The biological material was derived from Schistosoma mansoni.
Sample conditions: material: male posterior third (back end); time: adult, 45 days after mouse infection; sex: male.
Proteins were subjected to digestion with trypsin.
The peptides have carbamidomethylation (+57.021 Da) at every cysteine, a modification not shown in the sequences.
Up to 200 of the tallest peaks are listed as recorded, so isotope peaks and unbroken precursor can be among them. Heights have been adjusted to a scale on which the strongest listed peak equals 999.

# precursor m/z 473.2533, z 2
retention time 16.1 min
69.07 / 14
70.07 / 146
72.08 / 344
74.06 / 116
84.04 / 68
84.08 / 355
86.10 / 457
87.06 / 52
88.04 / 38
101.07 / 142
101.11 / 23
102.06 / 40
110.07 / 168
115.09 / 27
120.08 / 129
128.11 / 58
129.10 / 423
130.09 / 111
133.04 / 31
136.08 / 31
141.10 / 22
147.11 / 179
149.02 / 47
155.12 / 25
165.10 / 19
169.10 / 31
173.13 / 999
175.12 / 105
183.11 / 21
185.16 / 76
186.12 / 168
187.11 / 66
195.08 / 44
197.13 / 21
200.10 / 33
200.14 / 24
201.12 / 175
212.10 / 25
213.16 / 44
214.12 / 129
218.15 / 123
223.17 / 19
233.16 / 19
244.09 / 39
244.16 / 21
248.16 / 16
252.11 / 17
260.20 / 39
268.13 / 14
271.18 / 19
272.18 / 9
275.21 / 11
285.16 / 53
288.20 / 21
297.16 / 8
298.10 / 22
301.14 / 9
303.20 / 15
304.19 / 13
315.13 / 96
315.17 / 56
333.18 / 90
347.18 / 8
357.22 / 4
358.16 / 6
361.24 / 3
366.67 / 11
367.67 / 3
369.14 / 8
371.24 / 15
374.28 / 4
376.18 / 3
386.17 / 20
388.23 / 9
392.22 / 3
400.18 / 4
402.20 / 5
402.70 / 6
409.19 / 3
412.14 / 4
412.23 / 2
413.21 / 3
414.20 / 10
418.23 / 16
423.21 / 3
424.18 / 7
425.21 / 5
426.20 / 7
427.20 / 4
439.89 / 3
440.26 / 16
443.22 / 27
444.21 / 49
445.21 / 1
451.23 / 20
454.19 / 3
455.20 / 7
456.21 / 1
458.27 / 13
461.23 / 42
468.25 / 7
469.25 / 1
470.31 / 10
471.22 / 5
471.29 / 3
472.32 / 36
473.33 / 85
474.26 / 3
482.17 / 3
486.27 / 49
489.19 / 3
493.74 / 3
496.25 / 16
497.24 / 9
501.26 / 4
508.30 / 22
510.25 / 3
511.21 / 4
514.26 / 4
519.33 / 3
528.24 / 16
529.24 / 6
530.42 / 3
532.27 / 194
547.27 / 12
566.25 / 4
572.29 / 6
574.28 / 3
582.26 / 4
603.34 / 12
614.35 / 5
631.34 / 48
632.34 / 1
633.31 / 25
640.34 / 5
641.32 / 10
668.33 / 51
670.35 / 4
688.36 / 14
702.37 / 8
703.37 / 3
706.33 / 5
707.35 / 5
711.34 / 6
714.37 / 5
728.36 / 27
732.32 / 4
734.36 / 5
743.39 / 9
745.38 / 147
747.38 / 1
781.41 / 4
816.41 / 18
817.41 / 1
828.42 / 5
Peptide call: TVNVAQDAK, probability 0.99
PTMs: none
Elemental formula: C39H68N12O15
Theoretical neutral mass: 944.4927 Da
Matched intensity: 63%
Measured neutral mass: 944.492 Da
Assigned peaks: imm V at 72.08; a1 at 74.06; imm Q-NH3 at 84.04; imm K-NH3 at 84.08; imm N at 87.06; imm D at 88.04; imm Q at 101.07; imm K at 101.11; y1-H2O at 129.10; y1-NH3 at 130.09; y1 at 147.11; a2 at 173.13; b2-H2O at 183.11; internal VN-CO at 186.12; internal AQ at 200.10; y2-H2O at 200.14; b2 at 201.12; internal VN at 214.12; y2 at 218.15; internal QD at 244.09; internal NVA at 285.16; b3-H2O at 297.16; internal AQD at 315.13; b3 at 315.17; y3 at 333.18; internal AQDA at 386.17; internal NVAQ at 413.21; internal VAQD at 414.20; y4-H2O at 443.22; y4-NH3 at 444.21; y4-NH3 isotope at 445.21; y4 at 461.23; y5-H2O at 514.26; y5 at 532.27; y6 at 631.34; y6 isotope at 632.34; b7 at 728.36; y7 at 745.38